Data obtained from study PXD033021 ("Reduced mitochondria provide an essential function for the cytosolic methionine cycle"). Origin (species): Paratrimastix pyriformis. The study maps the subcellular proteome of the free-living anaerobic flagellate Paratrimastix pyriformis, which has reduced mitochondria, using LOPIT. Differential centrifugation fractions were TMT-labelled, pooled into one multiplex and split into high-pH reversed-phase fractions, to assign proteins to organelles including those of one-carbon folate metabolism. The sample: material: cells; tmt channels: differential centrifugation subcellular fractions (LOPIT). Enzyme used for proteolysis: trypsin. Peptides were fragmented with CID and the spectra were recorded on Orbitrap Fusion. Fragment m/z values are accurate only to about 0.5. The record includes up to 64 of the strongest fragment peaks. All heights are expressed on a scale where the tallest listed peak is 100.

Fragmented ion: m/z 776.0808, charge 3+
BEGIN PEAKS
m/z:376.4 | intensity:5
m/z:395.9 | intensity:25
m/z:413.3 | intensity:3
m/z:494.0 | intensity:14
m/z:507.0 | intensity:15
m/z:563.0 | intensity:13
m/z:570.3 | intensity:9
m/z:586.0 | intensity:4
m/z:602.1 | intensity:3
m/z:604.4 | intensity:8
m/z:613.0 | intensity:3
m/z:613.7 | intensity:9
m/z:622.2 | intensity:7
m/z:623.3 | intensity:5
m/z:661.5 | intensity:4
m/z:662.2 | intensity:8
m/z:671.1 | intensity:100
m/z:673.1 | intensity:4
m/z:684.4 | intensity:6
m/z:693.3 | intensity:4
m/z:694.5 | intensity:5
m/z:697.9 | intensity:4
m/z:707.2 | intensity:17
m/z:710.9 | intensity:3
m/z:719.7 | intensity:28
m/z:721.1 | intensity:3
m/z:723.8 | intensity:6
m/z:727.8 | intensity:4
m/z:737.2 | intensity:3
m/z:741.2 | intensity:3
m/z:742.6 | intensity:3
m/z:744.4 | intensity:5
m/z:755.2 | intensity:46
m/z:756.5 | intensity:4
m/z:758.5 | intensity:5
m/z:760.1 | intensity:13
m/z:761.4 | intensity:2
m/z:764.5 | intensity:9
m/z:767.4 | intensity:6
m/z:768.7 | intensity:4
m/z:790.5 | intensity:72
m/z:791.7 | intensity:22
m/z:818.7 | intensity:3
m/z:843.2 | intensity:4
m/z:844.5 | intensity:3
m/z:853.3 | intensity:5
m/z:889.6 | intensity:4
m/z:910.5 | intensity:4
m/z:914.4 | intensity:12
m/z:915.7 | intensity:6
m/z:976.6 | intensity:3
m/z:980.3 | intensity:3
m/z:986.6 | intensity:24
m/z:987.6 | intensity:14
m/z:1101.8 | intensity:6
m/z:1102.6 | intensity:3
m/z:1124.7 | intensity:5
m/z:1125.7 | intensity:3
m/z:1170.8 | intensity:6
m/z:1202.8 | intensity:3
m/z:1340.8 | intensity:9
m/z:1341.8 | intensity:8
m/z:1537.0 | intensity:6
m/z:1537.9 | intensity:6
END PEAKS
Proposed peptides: {"(tmt)-HM(ox)LTDAPLTDPVPADMK(tmt)": 0.99}
PTMs: a TMT 6/10/11-plex tag on the N-terminus, oxidation on M2 and a TMT 6/10/11-plex tag on K17
Formula: C96[13C]8H170N22[15N]2O31S2
Mass error: +3.9 ppm
Bonds covered: 10 of 16
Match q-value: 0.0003
Fragment matches: y1 = 376.4 | y5++ = 395.9 | y7++ = 494.0 | b8++ = 563.0 | y9++ = 602.1 | y3-H2O or b9-H2O++ = 604.4 | b9++ = 613.7 | b10++ = 671.1 | y4 = 693.3 | y11++ = 707.2 | b11++ = 719.7 | y12++ = 742.6 | b12-H2O++ = 760.1 | y5 = 790.5 | y5 13C = 791.7 | y6 = 889.6 | b15++ = 910.5 | b6 = 914.4 | y7 = 986.6 | y7 13C = 987.6 | y8 = 1101.8 | y8 13C = 1102.6 | b8 = 1124.7 | b8 13C = 1125.7 | y9 = 1202.8 | b10 = 1340.8 | b10 13C = 1341.8 | b12 = 1537.0 | b12 13C = 1537.9